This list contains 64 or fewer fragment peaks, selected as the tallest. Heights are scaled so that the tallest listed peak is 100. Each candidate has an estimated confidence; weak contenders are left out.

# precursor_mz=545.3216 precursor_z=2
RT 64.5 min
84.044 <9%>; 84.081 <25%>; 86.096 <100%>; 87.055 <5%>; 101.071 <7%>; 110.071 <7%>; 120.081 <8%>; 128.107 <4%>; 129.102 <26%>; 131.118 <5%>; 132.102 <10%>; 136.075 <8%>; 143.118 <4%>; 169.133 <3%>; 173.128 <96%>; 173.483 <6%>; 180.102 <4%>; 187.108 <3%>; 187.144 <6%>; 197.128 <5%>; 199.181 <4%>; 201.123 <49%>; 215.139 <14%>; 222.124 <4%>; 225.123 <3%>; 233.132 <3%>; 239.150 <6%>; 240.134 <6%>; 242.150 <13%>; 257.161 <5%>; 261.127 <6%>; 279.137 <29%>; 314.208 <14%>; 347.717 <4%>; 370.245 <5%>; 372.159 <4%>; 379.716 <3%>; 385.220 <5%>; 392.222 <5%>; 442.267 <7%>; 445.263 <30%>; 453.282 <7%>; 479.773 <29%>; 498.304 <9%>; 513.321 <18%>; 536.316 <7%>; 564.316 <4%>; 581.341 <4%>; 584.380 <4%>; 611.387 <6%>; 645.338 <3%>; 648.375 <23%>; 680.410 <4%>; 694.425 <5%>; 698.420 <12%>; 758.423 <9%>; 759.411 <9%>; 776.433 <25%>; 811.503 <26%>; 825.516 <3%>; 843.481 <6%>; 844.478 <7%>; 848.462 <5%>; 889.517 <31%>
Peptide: SLLQKQIM[Oxidation]L
Reliability: 0.99
Modified residues: oxidation on M8; Formula: C48H88N12O14S; Bonds covered: 6 of 8; Species: Homo sapiens; Precursor neutral mass: 1088.629 Da
Ions assigned:
84.04 imm. Q-NH3
84.08 imm. K-NH3
86.10 imm. L/I
101.07 imm. Q
132.10 y1
173.13 a2
201.12 b2
215.14 y2-CH4SO
242.15 int. LQ
257.16 int. QK
261.13 y2-H2O
279.14 y2
314.21 b3
370.25 int. LQK
385.22 int. QKQ
392.22 y3
442.27 b4
445.26 y7++
479.77 b8++
498.30 int. LQKQ
513.32 precursor-CH4SO++
536.32 precursor-H2O++
584.38 y5-CH4SO
648.38 y5
680.41 b6-H2O
698.42 b6
759.41 y6-NH3
776.43 y6
811.50 b7
825.52 y7-CH4SO
889.52 y7

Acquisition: Sample species: Homo sapiens. The peptides were analyzed without enzymatic digestion. Fragment spectra were generated by HCD and measured on Orbitrap Fusion.